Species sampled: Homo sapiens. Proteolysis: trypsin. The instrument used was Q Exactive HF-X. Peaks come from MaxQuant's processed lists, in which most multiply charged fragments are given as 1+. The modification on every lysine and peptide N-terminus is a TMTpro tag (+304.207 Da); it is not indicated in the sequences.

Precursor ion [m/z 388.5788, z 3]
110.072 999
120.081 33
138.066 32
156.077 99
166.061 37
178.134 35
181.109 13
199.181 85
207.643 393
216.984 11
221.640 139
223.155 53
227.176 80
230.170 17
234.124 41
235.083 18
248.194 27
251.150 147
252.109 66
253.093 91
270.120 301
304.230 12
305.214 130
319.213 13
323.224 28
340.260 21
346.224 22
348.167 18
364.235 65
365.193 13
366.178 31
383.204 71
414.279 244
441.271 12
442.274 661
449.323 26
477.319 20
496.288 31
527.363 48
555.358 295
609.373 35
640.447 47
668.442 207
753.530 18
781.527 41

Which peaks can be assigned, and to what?
ion	m/z
y2+ +HN	270.12
y3+ +L	383.20
y4+ +I	496.29
y5+ +L	609.37
b1+ +H	442.27
b1++	221.64
b2+ +I	555.36
b3+ +L	668.44
b4+ +I	781.53
y2-H2O+	252.11
y2-NH3+	253.09
y3-H2O+	365.19
y3-NH3+	366.18
a1+	414.28
a2+	527.36
a3+	640.45
a4+	753.53
int. IL-CO	199.18
int. LH-CO	223.16
int. IL	227.18
int. LH	251.15
int. ILI	340.26
int. ILH	364.24
int. LILH	477.32
imm H	110.07
cleaved tag	305.21

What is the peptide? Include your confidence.
HILILHN (near certain)